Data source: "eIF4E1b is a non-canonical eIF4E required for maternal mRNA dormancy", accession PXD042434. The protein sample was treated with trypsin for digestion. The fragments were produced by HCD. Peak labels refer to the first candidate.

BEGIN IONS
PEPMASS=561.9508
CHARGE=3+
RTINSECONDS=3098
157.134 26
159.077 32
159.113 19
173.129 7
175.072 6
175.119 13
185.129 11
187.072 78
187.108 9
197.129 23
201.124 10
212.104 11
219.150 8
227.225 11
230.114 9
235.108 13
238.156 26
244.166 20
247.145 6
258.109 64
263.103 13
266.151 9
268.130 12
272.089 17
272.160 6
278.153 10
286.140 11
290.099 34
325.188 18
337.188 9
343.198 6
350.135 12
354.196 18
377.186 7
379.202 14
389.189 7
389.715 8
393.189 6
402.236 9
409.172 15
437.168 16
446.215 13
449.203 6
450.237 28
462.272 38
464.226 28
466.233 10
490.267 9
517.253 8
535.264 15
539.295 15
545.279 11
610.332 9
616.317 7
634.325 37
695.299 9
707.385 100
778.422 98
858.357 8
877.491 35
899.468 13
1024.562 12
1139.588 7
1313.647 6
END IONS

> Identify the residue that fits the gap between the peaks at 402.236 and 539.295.
The gap comes to 137.059. The residue that fits is histidine (H), residue mass 137.059.

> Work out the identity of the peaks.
{"y7": 707.385, "y8": 778.422, "b2": 187.072, "b3": 258.109, "y9": 877.491, "SSD internal": 290.099, "a2": 159.077, "PAHSA internal": 464.226, "AL-28 internal": 157.134, "y2": 244.166, "y7^2": 354.196, "SSD-18 internal": 272.089, "SSDF internal": 437.168, "y5": 539.295, "DF internal": 263.103, "DF-28 internal": 235.108, "SDF internal": 350.135, "y10": 1024.562, "AL internal": 185.129, "LS internal": 201.124, "y6": 610.332, "y4": 402.236, "a3": 230.114, "FV-28 internal": 219.150, "y8^2": 389.715, "LS-28 internal": 173.129, "y11": 1139.588, "ALS internal": 272.160, "SDFV internal": 449.203, "SS internal": 175.072, "PAHS internal": 393.189, "y13": 1313.647, "FV internal": 247.145}

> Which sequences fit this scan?
ADALSSDFVAPAHSAPK (near certain, 99%)

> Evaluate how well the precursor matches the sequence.
Compared with the calculated m/z (561.9494), the error amounts to +2.5 ppm.

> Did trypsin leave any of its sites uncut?
No.

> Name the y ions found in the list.
y2, y4, y5, y6, y7, y8, y9, y10, y11 and y13.